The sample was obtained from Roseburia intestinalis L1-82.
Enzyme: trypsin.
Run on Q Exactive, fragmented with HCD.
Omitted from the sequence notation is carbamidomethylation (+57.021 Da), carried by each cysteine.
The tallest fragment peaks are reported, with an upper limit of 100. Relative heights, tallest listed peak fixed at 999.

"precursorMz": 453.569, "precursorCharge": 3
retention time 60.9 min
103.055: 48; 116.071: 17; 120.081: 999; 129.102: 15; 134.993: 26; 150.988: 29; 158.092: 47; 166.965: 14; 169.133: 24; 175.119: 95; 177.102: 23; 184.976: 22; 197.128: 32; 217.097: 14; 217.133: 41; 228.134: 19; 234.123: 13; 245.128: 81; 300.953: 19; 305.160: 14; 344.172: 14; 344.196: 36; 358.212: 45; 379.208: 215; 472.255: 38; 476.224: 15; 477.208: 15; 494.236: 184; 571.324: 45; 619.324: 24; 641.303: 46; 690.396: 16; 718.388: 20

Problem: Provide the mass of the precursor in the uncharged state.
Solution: Applying (m/z − 1.00728) × 3 yields 1357.685 Da.

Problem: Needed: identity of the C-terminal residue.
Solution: R (arginine).

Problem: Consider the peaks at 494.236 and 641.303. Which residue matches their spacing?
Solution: Subtraction gives 147.067, which matches the residue mass of phenylalanine (F) (147.068).

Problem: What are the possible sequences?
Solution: VPFINFFDGFR
Estimated probability: 99%

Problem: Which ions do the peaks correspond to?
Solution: 120.081: imm(F), 158.092: y1-NH3, 169.133: a2, 175.119: y1, 197.128: b2, 217.133: int. PF-CO, 228.134: int. IN, 245.128: int. PF, 305.160: y2-NH3, 344.196: b3, 358.212: int. PFI, 379.208: y3, 472.255: int. PFIN, 476.224: y4-H2O, 477.208: y4-NH3, 494.236: y4, 571.324: b5, 619.324: int. PFINF, 641.303: y5, 690.396: a6, 718.388: b6

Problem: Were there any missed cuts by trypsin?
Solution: Missed cleavages: none.

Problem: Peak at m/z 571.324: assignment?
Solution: The m/z 571.324 peak is b5, meaning the first 5 residues (VPFIN), charge 1+.

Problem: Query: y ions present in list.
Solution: y1, y3, y4 and y5.

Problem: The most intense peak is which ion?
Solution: The ion imm(F) gives the peak at m/z 120.081; it corresponds to the immonium ion of phenylalanine.